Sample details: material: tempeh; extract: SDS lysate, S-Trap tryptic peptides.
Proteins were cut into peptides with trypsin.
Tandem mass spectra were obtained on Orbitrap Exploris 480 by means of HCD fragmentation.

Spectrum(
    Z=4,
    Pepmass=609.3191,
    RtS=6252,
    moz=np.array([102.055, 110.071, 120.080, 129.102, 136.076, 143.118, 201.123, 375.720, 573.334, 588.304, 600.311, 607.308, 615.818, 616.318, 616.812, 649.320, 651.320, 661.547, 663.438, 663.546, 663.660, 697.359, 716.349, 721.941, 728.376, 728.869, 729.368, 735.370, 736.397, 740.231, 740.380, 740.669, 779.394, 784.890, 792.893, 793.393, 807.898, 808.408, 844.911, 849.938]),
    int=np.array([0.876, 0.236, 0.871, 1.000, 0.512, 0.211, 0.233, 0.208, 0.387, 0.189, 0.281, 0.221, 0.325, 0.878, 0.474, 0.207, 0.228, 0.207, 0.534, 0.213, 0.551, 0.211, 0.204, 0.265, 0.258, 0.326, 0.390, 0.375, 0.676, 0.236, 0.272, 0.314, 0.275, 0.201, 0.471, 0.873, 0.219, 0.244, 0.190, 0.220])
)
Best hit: NALRRPSYTN[Deamidated]GPQEIYIQQGK (unlikely) or N[Deamidated]ALRRPSYTNGPQEIYIQQGK (unlikely)
The peaks do not settle the modification site.
Measured neutral mass: 2433.247 Da
Matched peaks under the best match: 102.06 imm E, 129.10 y1-H2O, 136.08 imm Y, 573.33 y5, 607.31 b11-H2O²⁺, 616.32 b11²⁺, 728.87 b13²⁺, 729.37 b13²⁺+i, 736.40 y6, 784.89 b14-NH3²⁺, 793.39 b14²⁺, 849.94 b15²⁺